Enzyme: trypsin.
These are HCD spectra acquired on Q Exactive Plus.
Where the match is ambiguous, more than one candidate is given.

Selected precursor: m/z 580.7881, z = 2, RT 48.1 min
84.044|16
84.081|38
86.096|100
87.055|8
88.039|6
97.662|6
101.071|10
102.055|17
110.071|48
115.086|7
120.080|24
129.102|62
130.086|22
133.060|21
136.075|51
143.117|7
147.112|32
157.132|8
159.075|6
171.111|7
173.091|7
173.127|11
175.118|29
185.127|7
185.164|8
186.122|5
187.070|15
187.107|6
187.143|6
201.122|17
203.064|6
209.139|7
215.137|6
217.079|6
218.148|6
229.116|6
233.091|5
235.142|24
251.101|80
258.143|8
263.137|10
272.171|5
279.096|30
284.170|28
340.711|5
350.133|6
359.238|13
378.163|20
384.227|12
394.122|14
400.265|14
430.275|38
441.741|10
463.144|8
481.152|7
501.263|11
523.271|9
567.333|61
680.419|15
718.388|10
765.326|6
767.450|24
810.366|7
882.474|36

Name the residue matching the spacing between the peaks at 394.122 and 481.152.
Subtraction gives 87.030, which matches the residue mass of serine (S) (87.032).

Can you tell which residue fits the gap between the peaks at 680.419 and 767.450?
Between the peaks lies a gap of 87.031, matching serine (S), for which the residue mass is 87.032.

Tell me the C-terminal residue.
The residue is arginine (R).

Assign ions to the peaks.
* 175.118 = y1+ +R
* 359.238 = y3+ +AI
* 430.275 = y4+ +A
* 567.333 = y5+ +H
* 284.170 = y5++
* 680.419 = y6+ +L
* 340.711 = y6++
* 767.450 = y7+ +S
* 384.227 = y7++
* 882.474 = y8+ +D
* 441.741 = y8++
* 523.271 = y9++ +Y
* 279.096 = b2+ +DY
* 394.122 = b3+ +D
* 481.152 = b4+ +S
* 463.144 = b4-H2O+
* 88.039 = a1+
* 251.101 = a2+
* 157.132 = internal AI-CO
* 173.127 = internal SL-CO
* 185.127 = internal AI
* 201.122 = internal SL
* 203.064 = internal DS
* 86.096 = imm(L/I)
* 110.071 = imm(H)
* 136.075 = imm(Y)

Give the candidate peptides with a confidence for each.
* DYDSLHAAIR, probability 99%

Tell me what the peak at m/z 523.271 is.
m/z 523.271 is identified as y9++, representing the last 9 residues (YDSLHAAIR), charge 2+.

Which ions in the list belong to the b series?
b2, b3 and b4.